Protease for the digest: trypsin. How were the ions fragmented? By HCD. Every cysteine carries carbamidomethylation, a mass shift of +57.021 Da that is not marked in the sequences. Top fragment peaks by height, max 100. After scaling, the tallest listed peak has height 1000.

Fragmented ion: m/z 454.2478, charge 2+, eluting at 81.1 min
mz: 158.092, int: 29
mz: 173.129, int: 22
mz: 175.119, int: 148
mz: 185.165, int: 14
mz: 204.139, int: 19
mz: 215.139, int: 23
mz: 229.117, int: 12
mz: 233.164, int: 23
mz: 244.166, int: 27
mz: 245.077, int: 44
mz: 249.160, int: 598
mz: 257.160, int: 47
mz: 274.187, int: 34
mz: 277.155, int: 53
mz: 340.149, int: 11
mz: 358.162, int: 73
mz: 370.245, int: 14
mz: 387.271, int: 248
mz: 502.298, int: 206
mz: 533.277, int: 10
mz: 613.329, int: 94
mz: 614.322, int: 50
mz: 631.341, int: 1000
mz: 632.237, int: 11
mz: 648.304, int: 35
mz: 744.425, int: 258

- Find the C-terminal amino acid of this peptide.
  R, that is, arginine.

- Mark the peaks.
  - y1 +R, 175.119
- y2 +V, 274.187
- y3 +L, 387.271
- y4 +D, 502.298
- y5 +E, 631.341
- y6 +I, 744.425
- b2 +YI, 277.155
- y1-17, 158.092
- y2-17, 257.160
- y3-17, 370.245
- y5-18, 613.329
- a2, 249.160
- int. DL, 229.117
- int. ED, 245.077
- int. IED-18, 340.149
- int. IED, 358.162

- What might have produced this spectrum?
  YIEDLVR (prob. 0.99)